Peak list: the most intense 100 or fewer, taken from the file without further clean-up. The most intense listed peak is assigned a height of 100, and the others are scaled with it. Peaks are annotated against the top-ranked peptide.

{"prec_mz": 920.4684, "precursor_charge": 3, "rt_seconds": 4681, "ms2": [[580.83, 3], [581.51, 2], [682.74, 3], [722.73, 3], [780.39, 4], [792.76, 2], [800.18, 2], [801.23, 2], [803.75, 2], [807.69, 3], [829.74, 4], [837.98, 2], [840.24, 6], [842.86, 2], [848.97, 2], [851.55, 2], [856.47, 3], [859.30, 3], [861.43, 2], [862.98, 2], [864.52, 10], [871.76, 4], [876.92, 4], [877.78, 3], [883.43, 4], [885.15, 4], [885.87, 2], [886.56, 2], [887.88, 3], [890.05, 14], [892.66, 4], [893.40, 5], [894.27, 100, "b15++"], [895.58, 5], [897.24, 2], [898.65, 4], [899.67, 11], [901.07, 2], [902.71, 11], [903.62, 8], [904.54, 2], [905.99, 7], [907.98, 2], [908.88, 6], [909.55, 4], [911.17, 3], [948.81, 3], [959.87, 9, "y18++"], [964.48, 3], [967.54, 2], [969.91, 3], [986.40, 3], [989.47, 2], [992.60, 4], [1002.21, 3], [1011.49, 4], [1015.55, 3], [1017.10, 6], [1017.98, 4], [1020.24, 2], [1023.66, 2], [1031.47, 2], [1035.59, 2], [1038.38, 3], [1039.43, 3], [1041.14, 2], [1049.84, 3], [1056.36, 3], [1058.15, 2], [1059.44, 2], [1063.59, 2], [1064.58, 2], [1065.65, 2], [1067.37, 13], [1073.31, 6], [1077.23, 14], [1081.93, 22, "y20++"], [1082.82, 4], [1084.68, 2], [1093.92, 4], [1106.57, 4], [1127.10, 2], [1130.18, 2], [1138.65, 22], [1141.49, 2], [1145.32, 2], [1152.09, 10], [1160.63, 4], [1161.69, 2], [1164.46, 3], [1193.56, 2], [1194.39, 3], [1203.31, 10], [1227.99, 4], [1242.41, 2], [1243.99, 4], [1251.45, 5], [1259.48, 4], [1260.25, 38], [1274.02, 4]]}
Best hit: LQNEIEDLM[+15.9949]VDVERSNAAAAALDKK
Certainty: fairly confident
Next best: n/a
Mods: oxidation on M9
Chemical formula: C115H195N33O43S
Intensity explained: 23%
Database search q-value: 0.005
Precursor neutral mass: 2758.383 Da
Order not fixed by the main ion series: L1-I5, E6-D7, L8-S15, N16-K25

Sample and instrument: Origin (species): Mus musculus. Conditions of this sample: strain: C57BL/6J; material: soleus muscle; treatment: hindlimb unloading. Cleaved with trypsin. Instrument: LTQ Orbitrap Elite. Expect fragment mass errors of up to 0.5 m/z.